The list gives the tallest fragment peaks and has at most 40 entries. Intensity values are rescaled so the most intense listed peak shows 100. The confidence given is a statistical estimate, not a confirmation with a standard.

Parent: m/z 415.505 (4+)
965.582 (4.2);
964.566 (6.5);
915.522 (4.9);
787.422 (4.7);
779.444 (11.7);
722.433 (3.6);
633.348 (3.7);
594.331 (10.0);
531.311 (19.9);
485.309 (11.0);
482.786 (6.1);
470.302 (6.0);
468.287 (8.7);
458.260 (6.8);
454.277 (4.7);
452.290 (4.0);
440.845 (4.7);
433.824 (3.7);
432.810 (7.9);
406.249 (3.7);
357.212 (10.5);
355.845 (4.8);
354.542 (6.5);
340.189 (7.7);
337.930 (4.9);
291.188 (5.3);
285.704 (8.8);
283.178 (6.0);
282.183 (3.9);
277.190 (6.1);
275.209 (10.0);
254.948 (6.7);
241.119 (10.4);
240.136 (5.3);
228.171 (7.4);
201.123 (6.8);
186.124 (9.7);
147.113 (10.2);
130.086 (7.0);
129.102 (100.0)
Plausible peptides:
  KEVKLPGKGKSTMKK 99%
PTMs: none; Molecular formula: C73H135N21O20S; Calculated mass: 1657.9913 Da; Explained intensity: 77%; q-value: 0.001; Species: Homo sapiens; Neutral mass: 1657.991 Da; Residues the ladder does not order: K1-V3, S11-T12
Peak annotations: y1 147.113 | y2 275.209 | y3 406.249 | y5 594.331 | y6 722.433 | y7 779.444 | y8^2+ 454.277 | y9 964.566 | y9^2+ 482.786 | y10^2+ 531.311 | y10^3+ 354.542 | b3 357.212 | b4 485.309 | y1-H2O 129.102 | y1-NH3 130.086 | b2-H2O 240.136 | b2-NH3 241.119 | b3-NH3 340.189 | b4-NH3 468.287 | b5-NH3^2+ 291.188 | int. GK 186.124 | int. VK 228.171 | int. PGK 283.178 | int. EVKL 470.302

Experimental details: The material is from Homo sapiens. Sample details: material: peripheral blood mononuclear cells; clinical group: acute myeloid leukemia; extract: HLA-bound peptides (immunoprecipitation). The workflow contained no protease digestion step. The peptide ions were fragmented by HCD.